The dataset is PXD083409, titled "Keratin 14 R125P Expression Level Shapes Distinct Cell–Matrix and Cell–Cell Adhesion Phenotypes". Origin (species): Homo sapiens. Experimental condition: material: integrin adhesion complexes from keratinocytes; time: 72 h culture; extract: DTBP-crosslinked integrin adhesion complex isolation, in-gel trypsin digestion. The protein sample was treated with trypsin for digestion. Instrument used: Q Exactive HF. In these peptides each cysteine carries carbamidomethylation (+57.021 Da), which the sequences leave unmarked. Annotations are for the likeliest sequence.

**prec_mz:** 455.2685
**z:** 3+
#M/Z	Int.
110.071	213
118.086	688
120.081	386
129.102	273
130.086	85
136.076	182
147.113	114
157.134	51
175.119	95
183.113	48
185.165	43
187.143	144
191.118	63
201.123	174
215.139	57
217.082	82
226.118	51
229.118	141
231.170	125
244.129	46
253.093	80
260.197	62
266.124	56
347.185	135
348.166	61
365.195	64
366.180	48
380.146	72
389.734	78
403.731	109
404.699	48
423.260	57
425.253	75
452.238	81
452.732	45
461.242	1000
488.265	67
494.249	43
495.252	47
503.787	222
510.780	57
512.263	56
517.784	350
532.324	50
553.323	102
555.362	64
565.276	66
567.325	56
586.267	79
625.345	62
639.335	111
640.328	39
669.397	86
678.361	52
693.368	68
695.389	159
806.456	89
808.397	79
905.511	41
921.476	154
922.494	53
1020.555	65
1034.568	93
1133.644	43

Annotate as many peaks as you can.
ion	m/z
y1 +V	118.086
y2 +L	231.170
b2 +LD	229.118
b6	669.397
b7 +H	806.456
b7++	403.731
b8 +D	921.476
b8++	461.242
b9 +L	1034.568
b9++	517.784
b10 +V	1133.644
b10++	567.325
b8-H2O++	452.238
b8-NH3++	452.732
a2	201.123
int(DK)	244.129
int(HD)	253.093
int(IHD)	366.180
imm. H	110.071

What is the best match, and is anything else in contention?
LDKAQIHDLVLV
Posterior probability: 0.99
Other contenders: none close

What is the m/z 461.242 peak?
Peak at m/z 461.242, assigned b8++: the first 8 residues (LDKAQIHD), charge 2+.

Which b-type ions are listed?
b2, b6, b7, b8, b9 and b10.